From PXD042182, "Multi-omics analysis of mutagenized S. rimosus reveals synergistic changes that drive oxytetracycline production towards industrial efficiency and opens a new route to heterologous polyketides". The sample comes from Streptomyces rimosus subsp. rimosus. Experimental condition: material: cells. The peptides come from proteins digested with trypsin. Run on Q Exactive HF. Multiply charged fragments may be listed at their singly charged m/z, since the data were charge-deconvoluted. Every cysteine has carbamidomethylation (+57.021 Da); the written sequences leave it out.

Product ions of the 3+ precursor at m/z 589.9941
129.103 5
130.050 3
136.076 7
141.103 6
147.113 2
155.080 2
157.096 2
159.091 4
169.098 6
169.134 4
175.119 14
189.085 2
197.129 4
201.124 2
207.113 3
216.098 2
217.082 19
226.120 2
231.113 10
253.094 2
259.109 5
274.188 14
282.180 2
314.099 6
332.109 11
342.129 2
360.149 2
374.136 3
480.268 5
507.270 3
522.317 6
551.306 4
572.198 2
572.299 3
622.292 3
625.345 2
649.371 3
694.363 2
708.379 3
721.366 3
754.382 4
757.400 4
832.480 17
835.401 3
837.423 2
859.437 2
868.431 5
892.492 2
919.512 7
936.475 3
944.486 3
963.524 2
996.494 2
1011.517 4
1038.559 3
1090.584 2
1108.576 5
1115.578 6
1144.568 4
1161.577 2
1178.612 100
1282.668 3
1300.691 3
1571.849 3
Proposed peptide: VPALSPFHSPAIAPHAR
Match confidence: almost certain
Modifications: none; Elemental formula: C82H126N24O20; Calculated mass: 1766.9580 Da; Precursor error: +1.4 ppm; Matched intensity: 17%; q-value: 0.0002; Source protein: Phthiocerol synthesis polyketide synthase type I PpsE (ppsE2, A0ABY3YTL1); Taxon: Streptomyces rimosus; Observed mass: 1766.960 Da
Peak annotations: {"y8": 832.48, "y1": 175.12, "y9": 919.51, "y4": 480.27, "y5": 551.31, "a2": 169.13, "b2": 197.13, "y15": 1571.85, "y12": 1300.69, "y10-H2O": 1038.56, "y13++": 694.36}